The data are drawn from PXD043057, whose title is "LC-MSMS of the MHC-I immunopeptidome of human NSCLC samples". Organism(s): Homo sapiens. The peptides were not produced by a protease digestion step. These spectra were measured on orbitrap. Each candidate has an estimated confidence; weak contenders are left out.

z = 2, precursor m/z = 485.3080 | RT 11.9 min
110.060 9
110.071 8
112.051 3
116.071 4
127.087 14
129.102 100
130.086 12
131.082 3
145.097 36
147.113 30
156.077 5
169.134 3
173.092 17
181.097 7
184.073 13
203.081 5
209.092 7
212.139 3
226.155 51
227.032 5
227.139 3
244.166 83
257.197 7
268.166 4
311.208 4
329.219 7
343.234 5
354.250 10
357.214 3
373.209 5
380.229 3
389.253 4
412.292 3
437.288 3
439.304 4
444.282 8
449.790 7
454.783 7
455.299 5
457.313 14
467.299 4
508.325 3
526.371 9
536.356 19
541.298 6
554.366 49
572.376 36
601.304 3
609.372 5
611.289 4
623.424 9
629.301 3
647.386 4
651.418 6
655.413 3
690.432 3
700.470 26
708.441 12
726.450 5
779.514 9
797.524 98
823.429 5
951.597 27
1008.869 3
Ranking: {"ATPKKTVPK": 0.99}
Calculated monoisotopic mass: 968.6019 Da
Cleavages seen: 8 of 8
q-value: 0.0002
Protein match: Nucleolar and coiled-body phosphoprotein 1 (NOLC1, Q14978)
Protein positions: 237-245
Protein's organism: Homo sapiens
Stretches of unproven order: none
Peak assignments: y1-H2O = 129.102 | y1-NH3 = 130.086 | a2 = 145.097 | y1 = 147.113 | b2 = 173.092 | y2-H2O = 226.155 | y2-NH3 = 227.139 | y2 = 244.166 | int KK = 257.197 | int KTV-H2O = 311.208 | int KTV = 329.219 | y3 = 343.234 | int PKK = 354.250 | b4-H2O = 380.229 | y4 = 444.282 | y8^2 = 449.790 | int TPKK = 455.299 | int KKTV = 457.313 | b5-H2O = 508.325 | y5-H2O = 554.366 | y5 = 572.376 | b6-H2O = 609.372 | int PKKTVP = 651.418 | y6 = 700.470 | b7-H2O = 708.441 | b7 = 726.450 | y7-H2O = 779.514 | y7 = 797.524